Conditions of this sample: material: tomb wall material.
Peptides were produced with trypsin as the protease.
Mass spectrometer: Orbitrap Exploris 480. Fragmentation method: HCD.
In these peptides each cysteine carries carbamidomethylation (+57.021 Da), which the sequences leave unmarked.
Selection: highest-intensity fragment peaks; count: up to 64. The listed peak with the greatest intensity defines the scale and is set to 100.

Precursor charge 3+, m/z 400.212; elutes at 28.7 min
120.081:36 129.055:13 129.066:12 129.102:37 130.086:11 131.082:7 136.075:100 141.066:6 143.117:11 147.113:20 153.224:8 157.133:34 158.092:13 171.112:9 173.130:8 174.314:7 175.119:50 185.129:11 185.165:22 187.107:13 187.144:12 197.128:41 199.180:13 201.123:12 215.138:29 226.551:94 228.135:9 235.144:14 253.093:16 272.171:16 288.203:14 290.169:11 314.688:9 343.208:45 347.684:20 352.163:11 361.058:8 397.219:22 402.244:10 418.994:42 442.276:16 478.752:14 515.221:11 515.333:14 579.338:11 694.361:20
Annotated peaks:
mz,ion
175.12,y1 +R
343.21,y3 +PA
442.28,y4 +V
579.34,y5 +H
290.17,y5^2
694.36,y6 +D
347.68,y6^2
397.22,y7^2 +V
478.75,y8^2 +Y
158.09,y1-NH3
215.14,a2
352.16,int(VDH)
515.22,int(YVDH)
136.08,Y immonium
Leading candidate: ELYVDHVPAR
ID confidence: very high
Alternative assignments: none in contention
Modified residues: none
Share of listed intensity explained: 39%
Bond coverage: 7 of 9